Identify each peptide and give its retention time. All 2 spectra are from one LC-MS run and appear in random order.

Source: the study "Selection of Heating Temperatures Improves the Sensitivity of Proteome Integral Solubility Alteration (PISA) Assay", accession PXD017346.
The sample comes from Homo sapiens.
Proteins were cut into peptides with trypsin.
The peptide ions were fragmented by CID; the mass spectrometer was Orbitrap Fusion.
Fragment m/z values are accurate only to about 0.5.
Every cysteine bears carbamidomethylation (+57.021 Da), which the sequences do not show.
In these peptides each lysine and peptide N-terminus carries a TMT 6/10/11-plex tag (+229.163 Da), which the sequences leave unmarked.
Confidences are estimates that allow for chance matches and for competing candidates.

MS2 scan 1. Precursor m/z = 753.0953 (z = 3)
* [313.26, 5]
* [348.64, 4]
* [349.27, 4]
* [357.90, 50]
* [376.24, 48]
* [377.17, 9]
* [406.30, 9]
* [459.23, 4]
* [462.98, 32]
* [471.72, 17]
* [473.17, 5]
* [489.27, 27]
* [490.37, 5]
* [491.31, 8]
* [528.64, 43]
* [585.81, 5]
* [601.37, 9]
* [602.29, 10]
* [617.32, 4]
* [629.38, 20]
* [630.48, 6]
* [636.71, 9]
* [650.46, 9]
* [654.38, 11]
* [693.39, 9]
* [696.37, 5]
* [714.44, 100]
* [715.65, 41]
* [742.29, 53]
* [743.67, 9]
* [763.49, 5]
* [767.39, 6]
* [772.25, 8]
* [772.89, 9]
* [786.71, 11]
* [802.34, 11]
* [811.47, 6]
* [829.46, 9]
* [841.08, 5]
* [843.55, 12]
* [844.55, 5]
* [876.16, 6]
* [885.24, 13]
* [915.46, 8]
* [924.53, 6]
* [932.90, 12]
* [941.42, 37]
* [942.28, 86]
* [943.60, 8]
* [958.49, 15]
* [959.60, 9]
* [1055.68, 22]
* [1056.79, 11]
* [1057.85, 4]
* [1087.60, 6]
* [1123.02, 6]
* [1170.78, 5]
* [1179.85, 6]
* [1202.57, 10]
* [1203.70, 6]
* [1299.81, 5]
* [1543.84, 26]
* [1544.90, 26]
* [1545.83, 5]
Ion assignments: 376.24 y_1 +K | 489.27 y_2 +L | 617.32 y_3 +Q | 714.44 y_4 +P | 357.90 y_4²⁺ | 843.55 y_5 +E | 958.49 y_6 +D | 1087.60 y_7 +E | 1202.57 y_8 +D | 602.29 y_8²⁺ | 459.23 b_3 +SAA | 629.38 b_5 +GI | 742.29 b_6 +I | 829.46 b_7 +S | 471.72 b_8²⁺ +L | 1055.68 b_9 +L | 528.64 b_9²⁺ | 1170.78 b_10 +D | 585.81 b_10²⁺ | 1299.81 b_11 +E | 650.46 b_11²⁺ | 1543.84 b_13 +DE | 772.89 b_13²⁺ | 885.24 b_15²⁺ +PQ | 941.42 b_16²⁺ +L | 696.37 y_4-H2O | 811.47 b_7-H2O | 924.53 b_8-H2O | 462.98 b_8-H2O²⁺ | 763.49 b_13-H2O²⁺ | 876.16 b_15-H2O²⁺ | 601.37 a_5 | 377.17 y_1+i | 490.37 y_2+i | 630.48 b_5+i | 844.55 y_5+i | 959.60 y_6+i | 1056.79 b_9+i | 1203.70 y_8+i | 1544.90 b_13+i
Candidates:
1) SAAGIISLLDEDEPQLK (confidence 99%)
RT: 56.9 min

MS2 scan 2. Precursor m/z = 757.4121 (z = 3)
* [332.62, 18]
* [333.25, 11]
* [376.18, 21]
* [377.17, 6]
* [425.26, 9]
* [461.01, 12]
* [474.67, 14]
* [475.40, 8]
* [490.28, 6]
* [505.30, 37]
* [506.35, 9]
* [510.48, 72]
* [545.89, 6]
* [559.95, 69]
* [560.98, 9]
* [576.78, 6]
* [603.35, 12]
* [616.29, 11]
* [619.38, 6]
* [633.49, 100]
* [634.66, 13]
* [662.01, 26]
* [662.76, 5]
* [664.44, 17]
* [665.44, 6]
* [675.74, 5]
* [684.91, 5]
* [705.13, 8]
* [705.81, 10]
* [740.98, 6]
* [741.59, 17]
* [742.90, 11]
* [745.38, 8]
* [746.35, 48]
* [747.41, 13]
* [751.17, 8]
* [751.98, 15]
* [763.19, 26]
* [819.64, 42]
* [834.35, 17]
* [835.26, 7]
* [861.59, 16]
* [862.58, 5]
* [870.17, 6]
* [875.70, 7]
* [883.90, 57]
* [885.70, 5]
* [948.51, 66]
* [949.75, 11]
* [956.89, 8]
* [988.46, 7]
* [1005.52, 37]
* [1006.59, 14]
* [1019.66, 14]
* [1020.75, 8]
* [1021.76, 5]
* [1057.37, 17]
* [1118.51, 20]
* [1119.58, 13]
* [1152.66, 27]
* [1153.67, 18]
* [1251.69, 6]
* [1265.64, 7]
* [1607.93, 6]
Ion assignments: 376.18 y_1 +K | 505.30 y_2 +E | 746.35 y_4 +LQ | 1005.52 y_7 +GSD | 1152.66 y_8 +F | 576.78 y_8²⁺ | 1251.69 y_9 +V | 664.44 b_3 +RYD | 332.62 b_3²⁺ | 425.26 b_5²⁺ +GQ | 1019.66 b_7 +VA | 510.48 b_7²⁺ | 1118.51 b_8 +V | 559.95 b_8²⁺ | 1265.64 b_9 +F | 705.81 b_11²⁺ +GS | 763.19 b_12²⁺ +D | 819.64 b_13²⁺ +L | 883.90 b_14²⁺ +Q | 616.29 y_3-NH3 | 988.46 y_7-NH3 | 474.67 b_6²⁺ or y_6²⁺ | 633.49 y_3 or b_9²⁺ | 662.01 b_10²⁺ or y_10²⁺ | 861.59 y_5 or y_14²⁺ | 948.51 y_6 or b_6 | 377.17 y_1+i | 506.35 y_2+i | 665.44 b_3+i | 747.41 y_4+i | 1006.59 y_7+i | 1020.75 b_7+i | 1119.58 b_8+i | 1153.67 y_8+i
Candidates:
1) RYDGQVAVFGSDLQEK (confidence 99%)
RT: 20.6 min